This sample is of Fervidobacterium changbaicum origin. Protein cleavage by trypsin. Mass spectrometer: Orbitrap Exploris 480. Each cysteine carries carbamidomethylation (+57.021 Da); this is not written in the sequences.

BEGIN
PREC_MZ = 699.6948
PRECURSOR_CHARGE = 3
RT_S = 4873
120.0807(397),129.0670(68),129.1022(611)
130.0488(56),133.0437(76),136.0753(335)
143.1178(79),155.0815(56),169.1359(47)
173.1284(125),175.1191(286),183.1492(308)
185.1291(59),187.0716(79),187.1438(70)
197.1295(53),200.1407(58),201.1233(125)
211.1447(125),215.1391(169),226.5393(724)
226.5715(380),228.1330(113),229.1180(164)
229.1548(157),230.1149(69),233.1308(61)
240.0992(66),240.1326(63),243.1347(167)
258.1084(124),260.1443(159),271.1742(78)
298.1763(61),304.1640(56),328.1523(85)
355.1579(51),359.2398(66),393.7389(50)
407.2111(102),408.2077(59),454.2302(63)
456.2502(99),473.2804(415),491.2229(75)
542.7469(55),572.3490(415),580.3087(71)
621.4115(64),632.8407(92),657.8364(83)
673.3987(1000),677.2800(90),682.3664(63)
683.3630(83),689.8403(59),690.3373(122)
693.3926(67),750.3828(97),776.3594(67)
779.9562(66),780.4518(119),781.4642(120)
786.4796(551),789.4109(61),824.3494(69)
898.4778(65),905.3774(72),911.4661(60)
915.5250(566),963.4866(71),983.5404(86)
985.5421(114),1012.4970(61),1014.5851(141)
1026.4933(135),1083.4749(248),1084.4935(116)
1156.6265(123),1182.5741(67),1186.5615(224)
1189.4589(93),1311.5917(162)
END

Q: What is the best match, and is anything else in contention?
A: MKFPTEYGEVEITVNAIR
Assignment confidence: 99%

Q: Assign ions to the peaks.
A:
120.0807,imm(F)
136.0753,imm(Y)
173.1284,int TV-CO
175.1191,y1+
185.1291,int AI
187.0716,int GE
187.1438,int IT-CO
197.1295,int IT-H2O
201.1233,int TV
215.1391,int IT
229.1180,int EV
243.1347,int EI
260.1443,b2+
271.1742,y2-NH3+
328.1523,int PTE
359.2398,y3+
393.7389,y7++
407.2111,b3+
456.2502,y4-NH3+
473.2804,y4+
572.3490,y5+
673.3987,y6+
677.2800,int PTEYGE
682.3664,y12++
786.4796,y7+
915.5250,y8+
1014.5851,y9+
1083.4749,b9+
1311.5917,b11+